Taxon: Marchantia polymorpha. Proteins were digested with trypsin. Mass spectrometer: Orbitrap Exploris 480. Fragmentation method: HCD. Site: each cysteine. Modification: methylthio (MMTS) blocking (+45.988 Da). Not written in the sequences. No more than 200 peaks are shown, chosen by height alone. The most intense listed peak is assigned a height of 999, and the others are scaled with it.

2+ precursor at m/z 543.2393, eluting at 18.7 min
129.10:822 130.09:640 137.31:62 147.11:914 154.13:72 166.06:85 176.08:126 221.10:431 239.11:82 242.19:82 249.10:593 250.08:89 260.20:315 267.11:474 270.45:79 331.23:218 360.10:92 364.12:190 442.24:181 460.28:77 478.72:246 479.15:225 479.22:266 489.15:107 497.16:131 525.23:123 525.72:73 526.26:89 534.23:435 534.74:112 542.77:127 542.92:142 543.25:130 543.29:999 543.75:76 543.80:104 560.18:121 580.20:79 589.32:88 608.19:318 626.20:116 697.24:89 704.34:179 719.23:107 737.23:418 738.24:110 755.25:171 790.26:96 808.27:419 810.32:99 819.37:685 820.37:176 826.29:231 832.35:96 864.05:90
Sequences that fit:
1. EHDDEEALK [99%]
PTMs: none | Theoretical neutral mass: 1084.4673 Da | Precursor mass error: -3.0 ppm | Share of listed intensity explained: 70% | Cleavages seen: 8 of 8 | From protein: ABC transporter domain-containing protein (AXG93_2121s1060, A0A176WCN8) | Taxon: Marchantia polymorpha | Precursor neutral mass: 1084.464 Da | Order not shown by the fragments: none
Peak labels: 147.11 y1+ +K; 260.20 y2+ +L; 331.23 y3+ +A; 460.28 y4+ +E; 589.32 y5+ +E; 704.34 y6+ +D; 819.37 y7+ +D; 478.72 y8++ +H; 267.11 b2+ +EH; 497.16 b4+ +DD; 626.20 b5+ +E; 755.25 b6+ +E; 826.29 b7+ +A; 129.10 y1-H2O+; 130.09 y1-NH3+; 242.19 y2-H2O+; 249.10 b2-H2O+; 364.12 b3-H2O+; 479.15 b4-H2O+; 608.19 b5-H2O+; 737.23 b6-H2O+; 808.27 b7-H2O+; 239.11 a2+; 534.23 precursor-H2O++; 360.10 DDE internal; 489.15 DDEE internal; 479.22 y8++ iso1; 534.74 precursor-H2O++ iso1; 738.24 b6-H2O+ iso1; 820.37 y7+ iso1